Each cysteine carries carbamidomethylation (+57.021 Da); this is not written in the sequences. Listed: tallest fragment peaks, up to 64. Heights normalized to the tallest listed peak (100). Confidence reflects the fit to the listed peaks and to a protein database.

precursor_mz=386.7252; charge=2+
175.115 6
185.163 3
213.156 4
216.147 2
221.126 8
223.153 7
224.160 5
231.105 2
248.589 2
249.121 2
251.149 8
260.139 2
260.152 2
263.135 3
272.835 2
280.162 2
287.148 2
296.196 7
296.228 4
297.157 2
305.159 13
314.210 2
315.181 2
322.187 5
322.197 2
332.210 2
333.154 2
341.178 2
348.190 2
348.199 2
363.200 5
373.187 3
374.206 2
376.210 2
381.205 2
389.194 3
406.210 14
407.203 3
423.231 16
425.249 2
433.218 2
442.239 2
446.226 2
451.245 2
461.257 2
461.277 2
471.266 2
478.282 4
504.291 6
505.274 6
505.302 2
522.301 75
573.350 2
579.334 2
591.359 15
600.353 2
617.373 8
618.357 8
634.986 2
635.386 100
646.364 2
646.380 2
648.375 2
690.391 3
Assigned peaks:
ion	m/z
y(4)	425.249
y(5) +P	522.301
y(6) +L	635.386
b(2) +HL	251.149
b(3) +P	348.199
b(6) +LVG	617.373
a(2)	223.153
Interpretation: HLPLVGH
ID confidence: 0.45
Runners-up: HPLLVGH [0.10]

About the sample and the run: Sample from Homo sapiens. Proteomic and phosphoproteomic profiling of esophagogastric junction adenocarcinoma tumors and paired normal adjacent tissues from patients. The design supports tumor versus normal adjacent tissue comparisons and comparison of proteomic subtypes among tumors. Conditions of this sample: material: esophagogastric junction tissue. The protease used was trypsin. The mass spectrometer was autoflex.